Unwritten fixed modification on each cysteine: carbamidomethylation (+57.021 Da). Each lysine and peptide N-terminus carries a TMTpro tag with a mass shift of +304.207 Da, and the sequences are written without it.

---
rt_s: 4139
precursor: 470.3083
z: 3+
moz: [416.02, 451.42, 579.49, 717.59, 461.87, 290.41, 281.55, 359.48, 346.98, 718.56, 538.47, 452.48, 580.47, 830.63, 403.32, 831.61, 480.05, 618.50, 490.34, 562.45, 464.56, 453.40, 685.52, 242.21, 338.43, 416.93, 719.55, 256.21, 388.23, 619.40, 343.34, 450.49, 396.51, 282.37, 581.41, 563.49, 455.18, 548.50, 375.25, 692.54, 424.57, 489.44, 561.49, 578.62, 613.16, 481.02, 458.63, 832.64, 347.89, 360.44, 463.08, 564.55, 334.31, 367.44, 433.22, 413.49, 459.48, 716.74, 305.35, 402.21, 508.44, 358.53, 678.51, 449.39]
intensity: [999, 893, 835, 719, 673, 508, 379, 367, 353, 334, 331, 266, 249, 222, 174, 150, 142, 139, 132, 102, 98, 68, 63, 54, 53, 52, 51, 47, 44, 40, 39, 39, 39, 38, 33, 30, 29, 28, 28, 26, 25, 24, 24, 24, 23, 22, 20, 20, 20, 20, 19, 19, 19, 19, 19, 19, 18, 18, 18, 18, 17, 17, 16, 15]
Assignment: LAEVIQK
ID confidence: 90%
Mods: only the fixed ones | Chemical formula: C52[13C]14H115N11[15N]4O17 | Calculated mass: 1407.8946 Da | Precursor error: +6.0 ppm | Matched intensity: 70% | Species: Homo sapiens | Precursor neutral mass: 1407.903 Da | Order taken from the database: L1-A2
Annotated peaks: y1 at 451.42, y2 at 579.49, y2++ at 290.41, y3 at 692.54, y3++ at 346.98, y4++ at 396.51, b2 at 489.44, b3 at 618.50, b4 at 717.59, b4++ at 359.48, b5 at 830.63, b5++ at 416.02, b6++ at 480.05, y2-H2O at 561.49, y2-NH3 at 562.45, precursor-H2O+++ at 464.56, y1 13C at 452.48, y2-NH3 13C at 563.49, y2 13C at 580.47, b3 13C at 619.40, b4 13C at 718.56, b5 13C at 831.61

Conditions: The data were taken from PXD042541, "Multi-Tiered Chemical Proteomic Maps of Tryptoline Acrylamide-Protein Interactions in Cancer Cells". Sample origin: Homo sapiens. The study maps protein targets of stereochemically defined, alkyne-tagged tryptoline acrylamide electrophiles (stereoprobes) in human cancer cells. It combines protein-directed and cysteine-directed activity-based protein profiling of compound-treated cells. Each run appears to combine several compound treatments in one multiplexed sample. Enzyme: trypsin. Note that fragmentation was by CID. Fragment m/z values are accurate only to about 0.5.